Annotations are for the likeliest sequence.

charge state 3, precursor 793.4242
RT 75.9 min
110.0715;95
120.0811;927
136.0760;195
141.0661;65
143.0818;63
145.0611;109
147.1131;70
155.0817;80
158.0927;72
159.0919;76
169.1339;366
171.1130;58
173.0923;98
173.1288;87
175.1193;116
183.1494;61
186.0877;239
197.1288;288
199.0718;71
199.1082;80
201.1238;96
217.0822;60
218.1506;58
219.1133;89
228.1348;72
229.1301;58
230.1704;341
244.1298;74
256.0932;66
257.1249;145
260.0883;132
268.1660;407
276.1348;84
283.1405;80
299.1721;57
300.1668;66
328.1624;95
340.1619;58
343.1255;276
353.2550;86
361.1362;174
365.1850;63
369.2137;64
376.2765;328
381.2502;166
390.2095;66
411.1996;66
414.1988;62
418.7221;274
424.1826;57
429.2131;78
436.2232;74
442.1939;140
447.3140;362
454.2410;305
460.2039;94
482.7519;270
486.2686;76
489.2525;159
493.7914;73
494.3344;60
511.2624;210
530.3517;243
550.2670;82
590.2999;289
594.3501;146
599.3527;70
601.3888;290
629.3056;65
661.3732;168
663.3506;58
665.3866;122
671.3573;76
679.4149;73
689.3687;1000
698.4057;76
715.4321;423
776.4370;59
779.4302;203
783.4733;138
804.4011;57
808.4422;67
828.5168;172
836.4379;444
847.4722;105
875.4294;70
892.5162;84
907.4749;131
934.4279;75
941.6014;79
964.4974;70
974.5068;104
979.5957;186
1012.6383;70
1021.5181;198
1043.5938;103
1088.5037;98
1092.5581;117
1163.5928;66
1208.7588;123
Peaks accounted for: y1 +K(+229.16) 376.2765, y2 +A 447.3140, y3 +M(+15.99) 594.3501, y4 +A 665.3866, y5 +N 779.4302, y6 +L 892.5162, b2 +SG 145.0611, b3 +D 260.0883, b4 +T 361.1362, b5 +V 460.2039, b11 934.4279, y3-64 530.3517, y4-64 601.3888, y5-64 715.4321, y6-64 828.5168, y7-64 941.6014, y8-64 1012.6383, y10-64 1208.7588, b4-18 343.1255, b5-18 442.1939, b13-18 1088.5037, AGG internal 186.0877, AAT internal 244.1298, AGGA internal 257.1249, PVA internal 268.1660, FAG internal 276.1348, LNA internal 299.1721, ATPV internal 369.2137, PVAL internal 381.2502, PVALL internal 494.3344, imm(F) 120.0811, whole tag 230.1704
Candidate sequences: {"SGDTVFAGGAAATPVALLNAM(+15.99)AK(+229.16)": 0.99}
Mods: oxidation on M21 and a TMT 6/10/11-plex tag on K23; Calculated monoisotopic mass: 2377.2514 Da; Precursor mass error: -0.3 ppm; Explained intensity: 42%; Backbone bonds with an ion: 11 of 22; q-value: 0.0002

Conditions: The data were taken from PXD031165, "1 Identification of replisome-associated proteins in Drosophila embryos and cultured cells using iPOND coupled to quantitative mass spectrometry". Sampled organism(s): Drosophila melanogaster. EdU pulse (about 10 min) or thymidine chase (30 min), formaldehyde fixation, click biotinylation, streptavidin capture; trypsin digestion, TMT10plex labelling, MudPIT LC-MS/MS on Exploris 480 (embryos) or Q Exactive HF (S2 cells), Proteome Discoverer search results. Recorded for this sample: extract: iPOND streptavidin pull-down of EdU-labelled nascent chromatin; multiplexed conditions: EdU pulse and thymidine chase replicates. Enzyme: trypsin. Dissociation method: HCD.